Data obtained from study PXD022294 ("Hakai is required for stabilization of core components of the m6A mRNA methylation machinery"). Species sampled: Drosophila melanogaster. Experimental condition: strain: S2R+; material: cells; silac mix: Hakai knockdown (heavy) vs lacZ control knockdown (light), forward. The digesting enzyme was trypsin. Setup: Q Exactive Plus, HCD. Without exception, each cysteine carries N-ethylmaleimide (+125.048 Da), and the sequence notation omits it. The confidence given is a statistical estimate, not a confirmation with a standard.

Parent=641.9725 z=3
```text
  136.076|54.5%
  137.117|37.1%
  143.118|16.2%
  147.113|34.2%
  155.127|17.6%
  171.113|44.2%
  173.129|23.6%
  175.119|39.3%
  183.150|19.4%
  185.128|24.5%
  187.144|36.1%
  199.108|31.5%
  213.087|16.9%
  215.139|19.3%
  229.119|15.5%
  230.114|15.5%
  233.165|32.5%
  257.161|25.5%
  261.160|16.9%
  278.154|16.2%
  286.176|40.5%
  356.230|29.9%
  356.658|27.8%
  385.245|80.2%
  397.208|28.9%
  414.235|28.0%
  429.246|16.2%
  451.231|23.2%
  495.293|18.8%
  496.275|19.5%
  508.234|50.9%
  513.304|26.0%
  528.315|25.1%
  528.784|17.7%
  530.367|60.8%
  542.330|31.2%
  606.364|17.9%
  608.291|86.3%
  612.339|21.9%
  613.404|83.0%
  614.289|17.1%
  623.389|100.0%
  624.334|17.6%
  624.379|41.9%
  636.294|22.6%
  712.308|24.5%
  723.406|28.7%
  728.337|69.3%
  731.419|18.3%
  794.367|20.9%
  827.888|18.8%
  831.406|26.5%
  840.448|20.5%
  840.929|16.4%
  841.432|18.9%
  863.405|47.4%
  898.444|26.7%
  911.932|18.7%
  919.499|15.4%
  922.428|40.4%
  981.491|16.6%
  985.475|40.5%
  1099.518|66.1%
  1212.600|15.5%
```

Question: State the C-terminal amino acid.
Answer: Arginine, symbol R.

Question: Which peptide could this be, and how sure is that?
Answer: TPAM[Oxidation]SAHINSGINYFER (prob. 0.99)

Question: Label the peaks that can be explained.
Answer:
608.291	y16^3
728.337	y5
1099.518	y9
136.076	Imm-Y
863.405	y15^2
171.113	a2
985.475	y8
175.119	y1
199.108	b2
356.658	b7^2
898.444	y7
831.406	y15-64^2
712.308	b7
451.231	y3
636.294	precursor-17^3
827.888	y14^2
911.932	y16^2
614.289	y4
1212.600	y10